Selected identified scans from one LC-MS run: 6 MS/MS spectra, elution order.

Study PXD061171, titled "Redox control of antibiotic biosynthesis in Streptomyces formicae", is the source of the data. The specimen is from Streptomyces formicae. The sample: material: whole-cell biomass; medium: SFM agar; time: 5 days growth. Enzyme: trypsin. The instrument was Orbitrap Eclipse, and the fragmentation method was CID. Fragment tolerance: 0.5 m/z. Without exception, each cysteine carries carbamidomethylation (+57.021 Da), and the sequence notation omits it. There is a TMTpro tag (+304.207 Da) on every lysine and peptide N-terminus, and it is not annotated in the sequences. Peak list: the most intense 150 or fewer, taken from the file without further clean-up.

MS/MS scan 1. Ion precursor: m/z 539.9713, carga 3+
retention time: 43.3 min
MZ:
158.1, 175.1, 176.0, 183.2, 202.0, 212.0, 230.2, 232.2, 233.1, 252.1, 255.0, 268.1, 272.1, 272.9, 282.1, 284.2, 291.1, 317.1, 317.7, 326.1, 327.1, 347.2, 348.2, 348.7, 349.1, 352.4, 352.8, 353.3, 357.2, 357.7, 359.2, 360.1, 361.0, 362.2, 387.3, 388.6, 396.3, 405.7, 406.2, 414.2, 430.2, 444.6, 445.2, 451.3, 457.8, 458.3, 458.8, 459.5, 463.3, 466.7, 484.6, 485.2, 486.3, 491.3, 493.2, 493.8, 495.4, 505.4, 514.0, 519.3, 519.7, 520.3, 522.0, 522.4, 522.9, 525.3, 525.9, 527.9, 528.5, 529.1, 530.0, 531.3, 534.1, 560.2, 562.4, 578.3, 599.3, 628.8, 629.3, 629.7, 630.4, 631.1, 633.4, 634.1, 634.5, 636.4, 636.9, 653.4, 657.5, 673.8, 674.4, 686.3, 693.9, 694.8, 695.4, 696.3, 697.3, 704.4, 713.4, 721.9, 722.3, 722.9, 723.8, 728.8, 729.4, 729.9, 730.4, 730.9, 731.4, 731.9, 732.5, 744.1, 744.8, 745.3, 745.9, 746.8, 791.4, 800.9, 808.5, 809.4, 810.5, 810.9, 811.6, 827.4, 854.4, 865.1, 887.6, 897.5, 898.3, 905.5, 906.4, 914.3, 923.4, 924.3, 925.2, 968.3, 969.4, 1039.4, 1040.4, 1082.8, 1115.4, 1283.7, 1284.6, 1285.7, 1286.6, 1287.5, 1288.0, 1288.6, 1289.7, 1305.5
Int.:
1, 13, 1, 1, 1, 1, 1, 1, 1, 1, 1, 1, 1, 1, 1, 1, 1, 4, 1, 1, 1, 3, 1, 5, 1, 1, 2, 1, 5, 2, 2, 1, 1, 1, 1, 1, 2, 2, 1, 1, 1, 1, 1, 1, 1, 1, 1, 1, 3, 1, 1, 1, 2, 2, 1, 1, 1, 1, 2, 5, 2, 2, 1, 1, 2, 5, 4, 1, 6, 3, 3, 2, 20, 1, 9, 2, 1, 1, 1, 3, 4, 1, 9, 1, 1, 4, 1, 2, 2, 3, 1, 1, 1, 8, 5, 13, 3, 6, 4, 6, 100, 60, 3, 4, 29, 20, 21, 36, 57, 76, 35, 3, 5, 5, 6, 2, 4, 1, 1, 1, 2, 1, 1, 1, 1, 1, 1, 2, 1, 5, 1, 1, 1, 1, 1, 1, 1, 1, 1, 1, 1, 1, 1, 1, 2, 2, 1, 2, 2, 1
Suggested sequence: GTVAASNPIRGN[Deamidated]R
Certainty: firm
Competing matches: none
Precursor error: +0.1 ppm
Cleavages seen: 8 of 12
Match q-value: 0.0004
Protein's organism: Streptomyces formicae
Annotation:
175.1 → y1
347.2 → y3
357.2 → y6²⁺
463.3 → b2
529.1 → y10²⁺
534.1 → precursor-H2O³⁺
562.4 → b3
633.4 → b4
636.4 → b10²⁺
696.3 → y6-NH3
697.3 → y6-NH3 isotope
704.4 → b5
713.4 → y6
722.3 → b12²⁺
791.4 → b6
897.5 → y8-NH3
898.3 → y8-NH3 isotope
905.5 → b7
906.4 → b7 isotope

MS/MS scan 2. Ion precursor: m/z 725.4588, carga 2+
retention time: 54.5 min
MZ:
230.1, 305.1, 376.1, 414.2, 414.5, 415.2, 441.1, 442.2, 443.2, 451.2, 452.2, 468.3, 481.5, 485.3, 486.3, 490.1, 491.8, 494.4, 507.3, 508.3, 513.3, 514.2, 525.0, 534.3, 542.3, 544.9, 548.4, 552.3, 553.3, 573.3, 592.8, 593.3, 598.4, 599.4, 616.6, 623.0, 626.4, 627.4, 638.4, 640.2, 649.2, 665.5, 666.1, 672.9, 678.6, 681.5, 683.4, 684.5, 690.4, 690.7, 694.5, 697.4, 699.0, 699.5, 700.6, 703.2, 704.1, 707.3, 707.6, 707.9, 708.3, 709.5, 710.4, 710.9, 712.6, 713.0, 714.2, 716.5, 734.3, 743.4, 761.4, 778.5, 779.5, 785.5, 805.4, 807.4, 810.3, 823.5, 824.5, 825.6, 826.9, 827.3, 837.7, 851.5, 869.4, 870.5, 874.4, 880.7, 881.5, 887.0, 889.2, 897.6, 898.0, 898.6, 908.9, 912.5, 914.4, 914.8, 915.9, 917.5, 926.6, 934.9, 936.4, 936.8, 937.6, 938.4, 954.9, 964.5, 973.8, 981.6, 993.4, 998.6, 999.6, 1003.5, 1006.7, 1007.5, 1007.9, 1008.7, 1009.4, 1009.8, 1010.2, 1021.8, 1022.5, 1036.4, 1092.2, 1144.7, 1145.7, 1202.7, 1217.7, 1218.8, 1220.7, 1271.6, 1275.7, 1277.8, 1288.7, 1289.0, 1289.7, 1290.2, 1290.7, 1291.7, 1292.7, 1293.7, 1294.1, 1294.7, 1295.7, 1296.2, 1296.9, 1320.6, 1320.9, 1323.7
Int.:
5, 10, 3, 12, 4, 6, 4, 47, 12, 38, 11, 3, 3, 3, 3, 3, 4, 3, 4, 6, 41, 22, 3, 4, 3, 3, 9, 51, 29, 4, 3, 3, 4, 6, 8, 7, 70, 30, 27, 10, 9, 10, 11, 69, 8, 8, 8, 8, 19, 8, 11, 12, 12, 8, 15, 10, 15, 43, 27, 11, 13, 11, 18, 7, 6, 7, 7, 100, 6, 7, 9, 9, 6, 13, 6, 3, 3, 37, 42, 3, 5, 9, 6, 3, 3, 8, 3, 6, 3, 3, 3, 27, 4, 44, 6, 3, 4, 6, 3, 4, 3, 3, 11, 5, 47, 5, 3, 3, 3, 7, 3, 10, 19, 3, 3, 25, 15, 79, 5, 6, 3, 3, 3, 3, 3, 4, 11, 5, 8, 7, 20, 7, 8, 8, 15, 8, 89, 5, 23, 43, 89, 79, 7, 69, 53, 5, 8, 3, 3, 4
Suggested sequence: HALTGLTK isolated at M+1
Certainty: firm
Competing matches: none
Cleavages seen: 6 of 7
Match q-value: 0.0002
Protein's organism: Streptomyces formicae
Annotation:
414.2 → a1
442.2 → b1
443.2 → b1 isotope
451.2 → y1
452.2 → y1 isotope
485.3 → a2
513.3 → b2
552.3 → y2
598.4 → a3
626.4 → b3
627.4 → b3 isotope
665.5 → y3
823.5 → y5
897.6 → b6
998.6 → b7
1007.5 → y7

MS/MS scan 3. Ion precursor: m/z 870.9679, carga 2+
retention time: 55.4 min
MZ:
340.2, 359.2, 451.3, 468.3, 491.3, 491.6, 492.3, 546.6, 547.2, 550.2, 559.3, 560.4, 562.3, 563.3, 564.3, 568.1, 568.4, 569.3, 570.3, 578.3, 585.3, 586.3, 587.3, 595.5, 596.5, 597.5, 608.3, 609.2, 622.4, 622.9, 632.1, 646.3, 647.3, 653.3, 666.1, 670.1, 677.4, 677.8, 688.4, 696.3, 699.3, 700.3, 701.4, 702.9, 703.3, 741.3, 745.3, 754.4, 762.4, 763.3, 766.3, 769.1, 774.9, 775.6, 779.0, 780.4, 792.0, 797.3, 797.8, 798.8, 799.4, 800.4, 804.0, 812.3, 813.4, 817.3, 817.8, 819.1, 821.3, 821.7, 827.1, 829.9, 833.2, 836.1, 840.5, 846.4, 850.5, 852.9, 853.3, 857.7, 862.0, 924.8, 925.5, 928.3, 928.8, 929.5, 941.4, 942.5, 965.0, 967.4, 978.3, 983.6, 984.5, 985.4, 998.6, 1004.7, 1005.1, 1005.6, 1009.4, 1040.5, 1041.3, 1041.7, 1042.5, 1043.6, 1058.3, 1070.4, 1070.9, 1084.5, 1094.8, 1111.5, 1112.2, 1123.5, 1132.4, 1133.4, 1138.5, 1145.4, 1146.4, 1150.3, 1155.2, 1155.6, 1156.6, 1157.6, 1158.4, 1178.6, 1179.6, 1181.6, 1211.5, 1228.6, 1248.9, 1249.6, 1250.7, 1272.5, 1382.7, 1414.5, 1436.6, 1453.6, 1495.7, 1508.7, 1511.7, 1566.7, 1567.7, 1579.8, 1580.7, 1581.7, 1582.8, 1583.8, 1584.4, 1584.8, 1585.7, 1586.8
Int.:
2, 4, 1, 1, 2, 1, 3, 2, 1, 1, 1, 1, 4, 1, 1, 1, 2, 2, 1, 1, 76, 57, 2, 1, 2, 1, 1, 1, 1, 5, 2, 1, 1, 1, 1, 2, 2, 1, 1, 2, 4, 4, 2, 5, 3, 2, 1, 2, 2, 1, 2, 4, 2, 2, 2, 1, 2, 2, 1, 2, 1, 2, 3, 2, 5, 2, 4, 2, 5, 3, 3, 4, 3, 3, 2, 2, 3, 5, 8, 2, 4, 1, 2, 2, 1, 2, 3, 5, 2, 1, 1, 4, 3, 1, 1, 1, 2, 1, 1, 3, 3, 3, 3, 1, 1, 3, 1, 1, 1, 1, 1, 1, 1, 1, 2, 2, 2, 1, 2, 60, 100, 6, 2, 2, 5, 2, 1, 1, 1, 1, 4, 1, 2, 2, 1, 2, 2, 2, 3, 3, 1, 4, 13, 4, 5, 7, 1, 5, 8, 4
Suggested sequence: GEAHLEVDPEIAR isolated at M+1
Certainty: good
Competing matches: GEAHIEVDPEIAR isolated at M+1 - speculative
I/L variants: identical fragment masses.
Cleavages seen: 7 of 12
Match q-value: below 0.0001
Annotation under the best match:
359.2 → y3
562.3 → b3
563.3 → b3 isotope
585.3 → y5
699.3 → b4
700.3 → y6
701.4 → y6 isotope
812.3 → b5
941.4 → b6
1040.5 → b7
1041.7 → y9
1042.5 → y9 isotope
1155.6 → b8

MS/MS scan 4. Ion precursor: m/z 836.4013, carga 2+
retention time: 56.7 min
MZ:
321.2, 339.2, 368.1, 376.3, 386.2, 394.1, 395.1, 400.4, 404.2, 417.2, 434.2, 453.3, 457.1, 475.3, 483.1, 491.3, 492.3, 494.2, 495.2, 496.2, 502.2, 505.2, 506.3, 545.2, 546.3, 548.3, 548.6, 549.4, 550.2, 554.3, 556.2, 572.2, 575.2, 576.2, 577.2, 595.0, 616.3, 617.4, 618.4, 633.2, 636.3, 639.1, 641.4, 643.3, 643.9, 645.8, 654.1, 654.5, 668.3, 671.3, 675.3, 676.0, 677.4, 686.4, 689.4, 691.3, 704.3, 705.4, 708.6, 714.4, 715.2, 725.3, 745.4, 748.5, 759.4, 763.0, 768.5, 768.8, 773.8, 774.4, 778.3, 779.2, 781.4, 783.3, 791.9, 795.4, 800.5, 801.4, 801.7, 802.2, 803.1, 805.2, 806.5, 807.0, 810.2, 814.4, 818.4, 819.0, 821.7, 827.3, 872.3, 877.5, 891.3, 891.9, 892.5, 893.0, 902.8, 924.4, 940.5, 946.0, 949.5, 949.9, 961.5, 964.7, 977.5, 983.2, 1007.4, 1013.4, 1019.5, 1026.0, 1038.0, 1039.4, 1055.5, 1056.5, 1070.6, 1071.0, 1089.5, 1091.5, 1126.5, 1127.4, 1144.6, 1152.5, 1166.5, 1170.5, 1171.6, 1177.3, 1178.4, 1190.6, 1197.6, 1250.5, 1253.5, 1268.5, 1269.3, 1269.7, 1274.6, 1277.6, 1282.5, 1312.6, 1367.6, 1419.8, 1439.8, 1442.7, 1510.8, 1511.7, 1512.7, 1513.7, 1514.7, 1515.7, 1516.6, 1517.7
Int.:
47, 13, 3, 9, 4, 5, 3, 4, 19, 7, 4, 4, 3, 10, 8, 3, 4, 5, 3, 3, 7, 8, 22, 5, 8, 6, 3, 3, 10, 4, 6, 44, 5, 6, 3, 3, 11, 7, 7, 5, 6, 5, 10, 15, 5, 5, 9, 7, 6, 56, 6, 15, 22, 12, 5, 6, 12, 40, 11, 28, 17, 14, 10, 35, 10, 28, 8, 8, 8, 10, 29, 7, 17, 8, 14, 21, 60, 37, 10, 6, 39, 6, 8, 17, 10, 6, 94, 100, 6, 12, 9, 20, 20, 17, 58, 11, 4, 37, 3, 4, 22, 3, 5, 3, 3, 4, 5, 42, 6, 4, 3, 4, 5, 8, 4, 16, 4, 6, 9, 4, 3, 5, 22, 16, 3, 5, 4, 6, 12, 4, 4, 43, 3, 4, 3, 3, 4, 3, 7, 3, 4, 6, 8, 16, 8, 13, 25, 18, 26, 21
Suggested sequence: VAASDECESRPF
Certainty: firm
Competing matches: none
Precursor error: -0.9 ppm
Cleavages seen: 8 of 11
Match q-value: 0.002
Protein's organism: Streptomyces formicae
Annotation:
376.3 → a1
404.2 → b1
475.3 → b2
506.3 → y4
546.3 → b3
705.4 → b10²⁺
748.5 → b5
795.4 → y6
827.3 → precursor-H2O²⁺
877.5 → b6
924.4 → y7
1019.5 → b7-H2O
1039.4 → y8
1126.5 → y9
1127.4 → y9 isotope
1166.5 → b8
1197.6 → y10
1250.5 → y11-H2O
1268.5 → y11

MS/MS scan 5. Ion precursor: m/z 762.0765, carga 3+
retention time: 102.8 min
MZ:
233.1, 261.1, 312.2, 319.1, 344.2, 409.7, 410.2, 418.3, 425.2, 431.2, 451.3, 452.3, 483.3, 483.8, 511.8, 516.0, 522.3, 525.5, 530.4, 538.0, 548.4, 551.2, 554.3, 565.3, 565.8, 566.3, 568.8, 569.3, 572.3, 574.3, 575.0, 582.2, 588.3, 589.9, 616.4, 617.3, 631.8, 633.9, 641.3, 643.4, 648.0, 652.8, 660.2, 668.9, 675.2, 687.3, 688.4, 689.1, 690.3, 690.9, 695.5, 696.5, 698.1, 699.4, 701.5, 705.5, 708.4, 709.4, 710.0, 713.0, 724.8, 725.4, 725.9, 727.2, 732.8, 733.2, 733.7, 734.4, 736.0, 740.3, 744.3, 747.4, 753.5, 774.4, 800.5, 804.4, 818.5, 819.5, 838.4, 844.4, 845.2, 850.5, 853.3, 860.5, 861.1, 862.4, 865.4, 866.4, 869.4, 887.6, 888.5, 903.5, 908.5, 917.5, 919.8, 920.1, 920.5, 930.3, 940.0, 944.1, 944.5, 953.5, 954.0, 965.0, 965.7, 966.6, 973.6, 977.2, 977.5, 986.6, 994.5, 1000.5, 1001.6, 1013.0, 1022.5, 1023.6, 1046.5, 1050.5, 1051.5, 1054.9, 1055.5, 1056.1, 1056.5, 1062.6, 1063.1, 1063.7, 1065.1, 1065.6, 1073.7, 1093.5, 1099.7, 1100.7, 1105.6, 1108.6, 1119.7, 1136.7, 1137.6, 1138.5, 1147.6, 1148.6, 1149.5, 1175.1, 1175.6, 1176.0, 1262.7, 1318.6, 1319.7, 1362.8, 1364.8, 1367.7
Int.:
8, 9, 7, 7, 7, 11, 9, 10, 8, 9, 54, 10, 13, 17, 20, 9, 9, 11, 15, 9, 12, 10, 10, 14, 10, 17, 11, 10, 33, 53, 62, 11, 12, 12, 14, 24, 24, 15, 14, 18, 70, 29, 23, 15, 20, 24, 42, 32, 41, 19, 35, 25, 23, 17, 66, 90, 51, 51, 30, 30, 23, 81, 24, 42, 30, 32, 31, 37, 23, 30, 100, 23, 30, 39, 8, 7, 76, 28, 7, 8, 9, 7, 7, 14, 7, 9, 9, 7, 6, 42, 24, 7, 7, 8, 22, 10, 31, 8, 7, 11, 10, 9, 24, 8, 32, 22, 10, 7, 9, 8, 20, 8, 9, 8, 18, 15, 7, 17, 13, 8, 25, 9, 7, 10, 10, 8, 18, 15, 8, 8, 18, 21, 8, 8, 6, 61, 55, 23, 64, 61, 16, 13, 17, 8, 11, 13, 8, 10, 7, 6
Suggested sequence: ELSALFGNPYLSDFLHR isolated at M+1
Certainty: good
Competing matches: none
Cleavages seen: 12 of 16
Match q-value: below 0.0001
Protein's organism: Streptomyces formicae
Annotation:
312.2 → y2
344.2 → y5²⁺
425.2 → y3
568.8 → b8²⁺
572.3 → y4
574.3 → y9²⁺
616.4 → b3-H2O
687.3 → y5
705.5 → b4
733.2 → y12²⁺
774.4 → y6
800.5 → b5-H2O
818.5 → b5
819.5 → b5 isotope
887.6 → y7
888.5 → y7 isotope
965.7 → b6
966.6 → b6 isotope
986.6 → b15²⁺
1022.5 → b7
1050.5 → y8
1051.5 → y8 isotope
1119.7 → b8-NH3
1136.7 → b8
1137.6 → b8 isotope
1147.6 → y9
1318.6 → y11
1319.7 → y11 isotope

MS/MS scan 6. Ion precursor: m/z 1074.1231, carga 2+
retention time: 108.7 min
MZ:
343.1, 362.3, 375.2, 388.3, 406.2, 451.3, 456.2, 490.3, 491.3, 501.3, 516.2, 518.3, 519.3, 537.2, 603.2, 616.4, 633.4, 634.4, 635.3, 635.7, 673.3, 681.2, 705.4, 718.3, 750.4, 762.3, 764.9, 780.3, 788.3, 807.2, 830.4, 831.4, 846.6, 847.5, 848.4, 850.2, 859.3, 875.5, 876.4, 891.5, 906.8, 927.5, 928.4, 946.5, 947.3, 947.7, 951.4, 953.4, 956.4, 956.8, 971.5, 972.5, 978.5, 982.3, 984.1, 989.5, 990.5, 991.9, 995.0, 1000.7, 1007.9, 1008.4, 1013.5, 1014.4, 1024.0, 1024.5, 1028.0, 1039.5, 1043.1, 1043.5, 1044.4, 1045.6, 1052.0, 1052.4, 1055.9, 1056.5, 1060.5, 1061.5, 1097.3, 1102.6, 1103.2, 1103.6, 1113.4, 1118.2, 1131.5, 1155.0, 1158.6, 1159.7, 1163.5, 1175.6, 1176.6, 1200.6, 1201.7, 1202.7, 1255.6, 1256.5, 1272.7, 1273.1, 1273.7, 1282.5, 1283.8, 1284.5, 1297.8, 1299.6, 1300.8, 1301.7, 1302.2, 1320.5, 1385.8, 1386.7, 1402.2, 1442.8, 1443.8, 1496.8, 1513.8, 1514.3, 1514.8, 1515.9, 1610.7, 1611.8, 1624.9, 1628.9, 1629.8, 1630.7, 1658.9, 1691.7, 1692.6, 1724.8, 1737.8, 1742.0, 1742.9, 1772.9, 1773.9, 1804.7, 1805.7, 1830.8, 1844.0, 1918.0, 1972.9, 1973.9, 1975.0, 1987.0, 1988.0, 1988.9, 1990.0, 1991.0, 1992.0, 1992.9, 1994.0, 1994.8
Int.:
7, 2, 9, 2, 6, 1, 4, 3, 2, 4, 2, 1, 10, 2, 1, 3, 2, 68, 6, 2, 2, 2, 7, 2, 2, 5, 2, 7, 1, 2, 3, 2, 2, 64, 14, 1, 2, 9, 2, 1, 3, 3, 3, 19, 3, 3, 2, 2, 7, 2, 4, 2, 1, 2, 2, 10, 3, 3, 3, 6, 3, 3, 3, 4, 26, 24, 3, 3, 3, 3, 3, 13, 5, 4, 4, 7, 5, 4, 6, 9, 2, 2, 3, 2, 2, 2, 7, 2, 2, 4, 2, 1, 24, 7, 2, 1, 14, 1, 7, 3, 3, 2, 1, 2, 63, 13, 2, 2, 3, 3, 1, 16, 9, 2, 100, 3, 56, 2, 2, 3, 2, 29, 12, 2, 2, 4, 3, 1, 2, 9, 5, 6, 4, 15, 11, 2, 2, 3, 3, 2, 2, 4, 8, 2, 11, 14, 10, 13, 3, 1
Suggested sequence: TLN[Deamidated]AGLNIVVPFIDSIR
Certainty: firm
Competing matches: none
Precursor error: -0.3 ppm
Cleavages seen: 12 of 16
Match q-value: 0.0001
Annotation:
375.2 → y3
406.2 → b1
490.3 → y4
501.3 → b2-H2O
519.3 → b2
616.4 → b3-H2O
634.4 → b3
635.3 → b3 isotope
705.4 → b4
762.3 → b5
830.4 → y7-NH3
831.4 → y7-NH3 isotope
847.5 → y7
848.4 → y7 isotope
875.5 → b6
876.4 → b6 isotope
946.5 → y8
971.5 → b7-H2O
989.5 → b7
990.5 → b7 isotope
1045.6 → y9
1102.6 → b8
1201.7 → b9
1202.7 → b9 isotope
1272.7 → y11
1300.8 → b10
1301.7 → b10 isotope
1385.8 → y12
1386.7 → y12 isotope
1442.8 → y13
1443.8 → y13 isotope
1513.8 → y14
1611.8 → y15-NH3
1628.9 → y15
1629.8 → y15 isotope
1742.0 → y16
1742.9 → y16 isotope
1772.9 → b14
1773.9 → b14 isotope